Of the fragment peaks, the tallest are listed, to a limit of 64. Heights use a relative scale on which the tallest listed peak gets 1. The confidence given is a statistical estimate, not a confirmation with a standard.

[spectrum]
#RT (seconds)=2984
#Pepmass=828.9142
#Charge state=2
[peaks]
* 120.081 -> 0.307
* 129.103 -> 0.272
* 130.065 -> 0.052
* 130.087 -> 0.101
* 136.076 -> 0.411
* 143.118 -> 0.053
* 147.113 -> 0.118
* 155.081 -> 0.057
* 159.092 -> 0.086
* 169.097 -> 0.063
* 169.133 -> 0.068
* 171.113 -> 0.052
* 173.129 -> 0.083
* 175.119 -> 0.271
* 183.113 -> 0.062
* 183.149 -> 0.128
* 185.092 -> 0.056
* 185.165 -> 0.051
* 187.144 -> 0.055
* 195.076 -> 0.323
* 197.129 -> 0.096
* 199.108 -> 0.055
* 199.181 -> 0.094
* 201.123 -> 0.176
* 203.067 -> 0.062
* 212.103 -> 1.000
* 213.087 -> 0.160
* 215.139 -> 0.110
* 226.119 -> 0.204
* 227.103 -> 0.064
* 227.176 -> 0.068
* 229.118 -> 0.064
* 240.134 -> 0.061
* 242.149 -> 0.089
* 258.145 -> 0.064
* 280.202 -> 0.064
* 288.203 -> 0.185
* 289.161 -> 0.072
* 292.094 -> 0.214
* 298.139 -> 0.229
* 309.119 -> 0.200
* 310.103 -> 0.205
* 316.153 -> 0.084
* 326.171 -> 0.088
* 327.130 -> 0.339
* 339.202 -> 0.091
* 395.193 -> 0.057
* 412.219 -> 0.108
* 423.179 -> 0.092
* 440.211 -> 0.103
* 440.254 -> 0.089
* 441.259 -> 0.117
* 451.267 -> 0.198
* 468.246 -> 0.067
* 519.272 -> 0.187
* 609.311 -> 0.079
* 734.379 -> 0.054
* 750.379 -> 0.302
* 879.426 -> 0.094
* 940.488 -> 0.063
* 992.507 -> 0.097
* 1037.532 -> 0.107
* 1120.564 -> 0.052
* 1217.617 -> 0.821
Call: NPDIPQLEPSDYLR (confidence 99%)
PTMs: none
Calculated mass: 1655.8155 Da
Precursor error: -1.0 ppm
Explained intensity: 63%
Cleavages seen: 10 of 13
Organism: Mus musculus
Observed mass: 1655.814 Da
Cleavage: one end was not made by the enzyme
Explained peaks:
* 212.103 = b2
* 1217.617 = y10
* 136.076 = immonium Y
* 327.130 = b3
* 195.076 = b2-17
* 750.379 = y6
* 175.119 = y1
* 310.103 = b3-17
* 226.119 = internal PQ
* 309.119 = b3-18
* 451.267 = y3
* 288.203 = y2
* 201.123 = internal DI-28
* 213.087 = internal PD
* 412.219 = a4
* 440.211 = b4
* 992.507 = y8
* 879.426 = y7
* 339.202 = internal IPQ
* 242.149 = internal QL
* 326.171 = internal PDI
* 609.311 = y10^2+
* 468.246 = internal PQLE
* 227.103 = internal EP
* 229.118 = internal DI
* 203.067 = internal SD
* 185.092 = internal PS
* 199.108 = internal EP-28
* 1120.564 = y9

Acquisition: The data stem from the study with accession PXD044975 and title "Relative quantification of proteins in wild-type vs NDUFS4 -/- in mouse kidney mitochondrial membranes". Species: Mus musculus. Experimental condition: material: kidney mitochondrial membranes; genotype: Ndufs4 knockout (-/-); health: Leigh syndrome model; time: age 4-5 weeks. Proteolysis: trypsin. MS2 spectra: HCD, acquired on Q Exactive HF.